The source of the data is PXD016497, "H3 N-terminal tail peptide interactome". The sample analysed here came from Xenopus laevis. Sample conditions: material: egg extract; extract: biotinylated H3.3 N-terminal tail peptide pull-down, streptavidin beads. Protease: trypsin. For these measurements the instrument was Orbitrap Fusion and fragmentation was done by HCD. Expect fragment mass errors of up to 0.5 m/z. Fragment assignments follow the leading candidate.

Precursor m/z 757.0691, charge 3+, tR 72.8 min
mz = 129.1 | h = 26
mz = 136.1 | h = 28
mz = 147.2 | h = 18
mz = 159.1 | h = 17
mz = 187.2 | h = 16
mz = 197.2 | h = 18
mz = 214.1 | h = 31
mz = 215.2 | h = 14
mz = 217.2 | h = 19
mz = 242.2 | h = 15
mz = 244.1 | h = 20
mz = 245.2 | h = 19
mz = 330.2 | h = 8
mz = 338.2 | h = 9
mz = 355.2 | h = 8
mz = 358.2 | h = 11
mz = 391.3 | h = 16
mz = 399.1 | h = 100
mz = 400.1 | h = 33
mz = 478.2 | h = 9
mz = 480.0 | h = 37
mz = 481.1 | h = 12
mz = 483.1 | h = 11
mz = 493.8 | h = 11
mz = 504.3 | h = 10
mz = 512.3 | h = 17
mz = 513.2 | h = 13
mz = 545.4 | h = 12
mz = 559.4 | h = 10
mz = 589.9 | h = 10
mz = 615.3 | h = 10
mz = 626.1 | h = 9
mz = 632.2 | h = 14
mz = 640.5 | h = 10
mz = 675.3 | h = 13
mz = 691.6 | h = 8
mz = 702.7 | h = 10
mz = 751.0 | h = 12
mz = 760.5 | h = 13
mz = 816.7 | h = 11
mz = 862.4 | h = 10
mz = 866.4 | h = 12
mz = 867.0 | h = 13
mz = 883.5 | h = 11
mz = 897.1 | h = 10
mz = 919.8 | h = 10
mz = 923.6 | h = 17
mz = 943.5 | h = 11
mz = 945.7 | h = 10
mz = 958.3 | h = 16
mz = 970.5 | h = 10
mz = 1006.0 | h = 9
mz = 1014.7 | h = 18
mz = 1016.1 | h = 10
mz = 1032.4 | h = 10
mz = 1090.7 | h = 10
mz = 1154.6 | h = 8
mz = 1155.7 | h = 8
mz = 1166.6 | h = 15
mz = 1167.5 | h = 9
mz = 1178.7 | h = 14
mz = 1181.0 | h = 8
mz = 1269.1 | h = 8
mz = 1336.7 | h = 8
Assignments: [(147.2, "y1 +K"), (391.3, "y3 +LM"), (504.3, "y4 +I"), (760.5, "y6 +QQ"), (923.6, "y7 +Y"), (1166.6, "y9 +NE"), (1336.7, "y11 +AV"), (958.3, "y16(2+)"), (1014.7, "y17(2+) +L"), (242.2, "b2 +QI"), (355.2, "b3 +L"), (883.5, "b15(2+)"), (338.2, "b3-NH3"), (493.8, "b9-H2O(2+)"), (214.1, "a2"), (136.1, "imm. Y"), (1167.5, "y9 isotope")]
Candidate: QILGTYKEAVNEYQQILMK - firm
Elemental formula: C102H165N25O31S | Calculated monoisotopic mass: 2268.1824 Da | Precursor mass error: +1.3 ppm | Cleavages seen: 9 of 18 | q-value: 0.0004 | Neutral mass: 2268.185 Da